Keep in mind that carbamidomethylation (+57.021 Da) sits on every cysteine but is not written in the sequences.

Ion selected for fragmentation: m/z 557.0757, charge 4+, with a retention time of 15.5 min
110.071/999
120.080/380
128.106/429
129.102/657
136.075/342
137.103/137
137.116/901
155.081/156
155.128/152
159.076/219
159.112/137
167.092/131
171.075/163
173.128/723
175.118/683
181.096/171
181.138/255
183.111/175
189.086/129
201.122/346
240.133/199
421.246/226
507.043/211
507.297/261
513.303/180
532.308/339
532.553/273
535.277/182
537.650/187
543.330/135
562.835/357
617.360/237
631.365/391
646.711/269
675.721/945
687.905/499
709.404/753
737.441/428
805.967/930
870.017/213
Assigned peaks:
imm H 110.071
y17³⁺ 675.721
y13²⁺ 805.967
y18³⁺ 709.404
a2 173.128
y1 175.118
y11²⁺ 687.905
y12²⁺ 737.441
y10²⁺ 631.365
y9²⁺ 562.835
b2 201.122
y18⁴⁺ 532.308
y18⁴⁺ iso1 532.553
y16³⁺ 646.711
y17⁴⁺ iso1 507.297
y10³⁺ 421.246
internal SA 159.076
y14²⁺ 870.017
y17⁴⁺ 507.043
y13³⁺ 537.650
y8²⁺ 513.303
b2-H2O 183.111
internal TS-H2O 171.075
internal TS 189.086
Top hit: VTSAQKHVLHVQLNRPNKR
ID confidence: 0.99
PTMs: none
Formula: C96H165N35O26
Mass error: +3.2 ppm
Backbone bonds with an ion: 11 of 18
Precursor neutral mass: 2224.274 Da
Residues the ladder does not order: A4-Q5, Q12-K18

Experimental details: The sample analysed here came from Homo sapiens. Recorded for this sample: material: primary proximal tubular epithelial cells; method: SILAC spike-in (heavy reference), Q Exactive. Tandem mass spectra were obtained by HCD.